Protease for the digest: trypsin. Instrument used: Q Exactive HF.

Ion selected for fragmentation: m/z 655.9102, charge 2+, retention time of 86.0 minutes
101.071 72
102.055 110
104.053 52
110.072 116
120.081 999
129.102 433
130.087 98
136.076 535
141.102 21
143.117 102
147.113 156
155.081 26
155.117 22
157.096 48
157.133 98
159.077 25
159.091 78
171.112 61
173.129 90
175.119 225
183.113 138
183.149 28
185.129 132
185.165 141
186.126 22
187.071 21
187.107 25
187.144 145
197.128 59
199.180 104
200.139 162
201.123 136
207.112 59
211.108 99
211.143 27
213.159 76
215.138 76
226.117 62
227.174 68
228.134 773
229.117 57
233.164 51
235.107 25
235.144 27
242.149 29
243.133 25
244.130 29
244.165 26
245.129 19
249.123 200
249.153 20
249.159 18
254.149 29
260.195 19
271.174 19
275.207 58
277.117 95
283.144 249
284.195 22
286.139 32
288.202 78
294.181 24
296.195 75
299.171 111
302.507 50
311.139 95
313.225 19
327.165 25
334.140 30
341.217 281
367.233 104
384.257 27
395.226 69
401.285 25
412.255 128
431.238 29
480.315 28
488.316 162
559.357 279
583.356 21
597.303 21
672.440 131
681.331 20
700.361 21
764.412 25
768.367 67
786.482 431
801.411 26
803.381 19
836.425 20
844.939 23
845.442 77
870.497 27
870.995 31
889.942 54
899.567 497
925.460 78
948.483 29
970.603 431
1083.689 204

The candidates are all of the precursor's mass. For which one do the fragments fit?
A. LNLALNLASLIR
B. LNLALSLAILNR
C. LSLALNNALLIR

LNLALNLASLIR, candidate A. Matches (b and y ions) = 13 for A, 8 for B and 4 for C.

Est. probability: 99%
Ions assigned:
* 228.134 = b_2
* 899.567 = y_8
* 786.482 = y_7
* 970.603 = y_9
* 341.217 = b_3
* 559.357 = y_5
* 175.119 = y_1
* 1083.689 = y_10
* 200.139 = a_2
* 488.316 = y_4
* 672.440 = y_6
* 412.255 = b_4
* 299.171 = internal NLA
* 211.108 = b_2-NH3
* 288.202 = y_2
* 395.226 = b_4-NH3
* 384.257 = y_3-NH3
* 401.285 = y_3
* 271.174 = y_2-NH3
* 313.225 = a_3